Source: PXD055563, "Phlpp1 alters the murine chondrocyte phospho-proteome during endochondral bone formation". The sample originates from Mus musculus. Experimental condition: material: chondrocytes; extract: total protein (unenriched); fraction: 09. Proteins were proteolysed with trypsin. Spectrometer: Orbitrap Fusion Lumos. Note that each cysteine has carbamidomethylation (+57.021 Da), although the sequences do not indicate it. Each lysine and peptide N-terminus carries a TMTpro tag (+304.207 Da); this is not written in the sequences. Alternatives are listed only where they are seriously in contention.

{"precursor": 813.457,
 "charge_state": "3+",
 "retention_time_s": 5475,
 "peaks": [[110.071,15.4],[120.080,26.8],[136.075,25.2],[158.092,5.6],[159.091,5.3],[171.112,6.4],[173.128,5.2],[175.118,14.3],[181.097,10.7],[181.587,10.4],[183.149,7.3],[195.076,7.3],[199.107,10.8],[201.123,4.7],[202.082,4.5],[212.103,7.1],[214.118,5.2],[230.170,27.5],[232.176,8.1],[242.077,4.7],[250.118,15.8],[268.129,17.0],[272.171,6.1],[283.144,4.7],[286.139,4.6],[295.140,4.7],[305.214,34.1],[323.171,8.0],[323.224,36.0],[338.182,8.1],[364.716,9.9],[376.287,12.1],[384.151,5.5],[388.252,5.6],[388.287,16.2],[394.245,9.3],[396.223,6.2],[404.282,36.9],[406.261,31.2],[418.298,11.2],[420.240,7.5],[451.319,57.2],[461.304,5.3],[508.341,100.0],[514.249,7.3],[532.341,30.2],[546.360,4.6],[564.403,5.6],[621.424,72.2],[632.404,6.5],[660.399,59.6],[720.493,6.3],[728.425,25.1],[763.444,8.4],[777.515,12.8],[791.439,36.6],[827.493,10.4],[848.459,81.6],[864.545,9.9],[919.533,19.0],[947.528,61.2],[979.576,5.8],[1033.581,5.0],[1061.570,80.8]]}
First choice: VQQMGVNPTSIDSGVIGK (99%)
Elemental formula: C93[13C]14H182N24[15N]4O33S
Share of listed intensity explained: 67%
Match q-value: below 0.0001
Organism: Mus musculus
Measured neutral mass: 2437.349 Da
Residues the ladder does not order: P8-I11
Peak labels:
- y2, 508.34
- b5, 848.46
- b7, 1061.57
- y3, 621.42
- b6, 947.53
- b3, 660.40
- y1, 451.32
- b1, 404.28
- b4, 791.44
- tag ion, 305.21
- b2, 532.34
- a6, 919.53
- int PTS-H2O, 268.13
- y5, 777.52
- a1, 376.29
- int PT, 199.11
- int PT-H2O, 181.10
- y6, 864.55
- a4, 763.44
- int PTSID, 514.25
- int NP, 212.10
- a3, 632.40
- int IG, 171.11
- y4, 720.49
- y7, 979.58
- int VN, 214.12
- int SI-CO, 173.13
- a7, 1033.58
- int SI, 201.12
- int PTS, 286.14